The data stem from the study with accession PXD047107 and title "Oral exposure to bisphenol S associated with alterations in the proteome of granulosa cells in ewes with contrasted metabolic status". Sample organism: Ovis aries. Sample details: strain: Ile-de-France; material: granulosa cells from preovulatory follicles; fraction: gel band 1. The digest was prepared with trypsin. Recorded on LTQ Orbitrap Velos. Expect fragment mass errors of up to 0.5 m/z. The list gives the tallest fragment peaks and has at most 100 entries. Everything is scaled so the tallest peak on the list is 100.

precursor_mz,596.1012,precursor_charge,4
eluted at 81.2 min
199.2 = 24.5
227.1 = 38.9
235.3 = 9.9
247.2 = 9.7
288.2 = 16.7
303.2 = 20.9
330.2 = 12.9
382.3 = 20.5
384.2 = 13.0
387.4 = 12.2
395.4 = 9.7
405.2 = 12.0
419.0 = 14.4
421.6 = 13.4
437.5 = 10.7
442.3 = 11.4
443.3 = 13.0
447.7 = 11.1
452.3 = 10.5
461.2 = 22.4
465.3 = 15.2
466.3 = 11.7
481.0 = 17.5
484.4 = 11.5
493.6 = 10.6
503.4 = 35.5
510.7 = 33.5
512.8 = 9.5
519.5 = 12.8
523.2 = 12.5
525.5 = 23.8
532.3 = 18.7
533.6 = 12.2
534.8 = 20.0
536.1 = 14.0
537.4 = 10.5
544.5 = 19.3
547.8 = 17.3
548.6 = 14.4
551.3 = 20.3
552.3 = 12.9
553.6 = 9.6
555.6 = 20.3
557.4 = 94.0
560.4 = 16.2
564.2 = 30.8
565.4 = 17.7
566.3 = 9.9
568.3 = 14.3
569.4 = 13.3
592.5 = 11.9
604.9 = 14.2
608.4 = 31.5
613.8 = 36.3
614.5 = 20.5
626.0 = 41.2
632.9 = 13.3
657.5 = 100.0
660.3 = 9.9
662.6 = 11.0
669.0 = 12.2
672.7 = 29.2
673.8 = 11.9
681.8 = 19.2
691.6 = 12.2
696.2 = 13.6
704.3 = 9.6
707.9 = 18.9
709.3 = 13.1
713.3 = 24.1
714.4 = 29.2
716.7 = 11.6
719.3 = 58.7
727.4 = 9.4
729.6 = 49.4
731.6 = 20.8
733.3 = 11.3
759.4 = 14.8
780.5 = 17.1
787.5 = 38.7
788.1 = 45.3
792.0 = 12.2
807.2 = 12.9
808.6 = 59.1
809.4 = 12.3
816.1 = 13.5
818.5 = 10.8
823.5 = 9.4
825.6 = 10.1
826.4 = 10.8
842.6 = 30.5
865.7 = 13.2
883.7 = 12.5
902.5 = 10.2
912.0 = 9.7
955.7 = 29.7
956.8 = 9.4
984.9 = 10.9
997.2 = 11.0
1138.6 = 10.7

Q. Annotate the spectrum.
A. {"303.2": "y2 +KR", "614.5": "y5 +VLV", "883.7": "y8 +PDG", "557.4": "y10^2 +ET", "613.8": "y11^2 +I", "657.5": "y12^2 +S", "787.5": "y14^2 +FI", "719.3": "y20^3", "227.1": "b2 +LL", "608.4": "b6", "709.3": "b7 +T", "808.6": "b8 +V", "955.7": "b9 +F", "626.0": "b12-H2O^2", "199.2": "a2", "956.8": "b9 13C"}

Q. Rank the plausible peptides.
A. LLPVGQTVFISIETPDGVLVKR
Assignment confidence: confident, 99%

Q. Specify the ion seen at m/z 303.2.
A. Ion y2 is the peak at m/z 303.2: the last 2 residues (KR), charge 1+.